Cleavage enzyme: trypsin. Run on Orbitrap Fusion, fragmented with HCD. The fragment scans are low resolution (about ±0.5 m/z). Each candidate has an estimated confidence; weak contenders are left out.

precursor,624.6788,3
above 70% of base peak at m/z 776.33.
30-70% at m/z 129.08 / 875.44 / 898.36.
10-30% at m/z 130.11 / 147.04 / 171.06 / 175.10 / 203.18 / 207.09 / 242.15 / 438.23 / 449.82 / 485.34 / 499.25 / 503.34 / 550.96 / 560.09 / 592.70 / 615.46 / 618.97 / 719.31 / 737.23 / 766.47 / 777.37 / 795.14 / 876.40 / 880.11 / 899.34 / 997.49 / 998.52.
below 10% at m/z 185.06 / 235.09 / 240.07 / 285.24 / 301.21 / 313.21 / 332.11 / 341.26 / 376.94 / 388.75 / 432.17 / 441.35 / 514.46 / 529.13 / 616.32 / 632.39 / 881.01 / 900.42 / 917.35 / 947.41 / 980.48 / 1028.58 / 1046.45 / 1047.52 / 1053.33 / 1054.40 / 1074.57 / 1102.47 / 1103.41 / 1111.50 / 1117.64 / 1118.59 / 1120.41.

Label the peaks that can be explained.
  129.08 y1-18
  147.04 y1
  171.06 b2
  235.09 b5^2
  242.15 b3
  313.21 a4
  341.26 b4
  388.75 y7^2
  438.23 y8^2
  449.82 b9^2
  485.34 y4-18
  499.25 b10^2
  503.34 y4
  618.97 prec-18^3
  632.39 y5
  719.31 y6
  766.47 y14^2
  776.33 y7
  777.37 y7 iso1
  875.44 y8
  876.40 y8 iso1
  880.11 y17^2
  898.36 b9
  899.34 b9 iso1
  980.48 b10-17
  997.49 b10
  998.52 b10 iso1

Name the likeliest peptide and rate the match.
IGAVKEGENVVGSETRVK (prob. 99%)

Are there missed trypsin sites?
Yes; the enzyme missed 2, after K5 and R16.

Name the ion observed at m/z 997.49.
m/z 997.49 is assigned as b10, that is, the first 10 residues (IGAVKEGENV), charge 1+.

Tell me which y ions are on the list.
y1, y4, y5, y6, y7, y8, y14 and y17.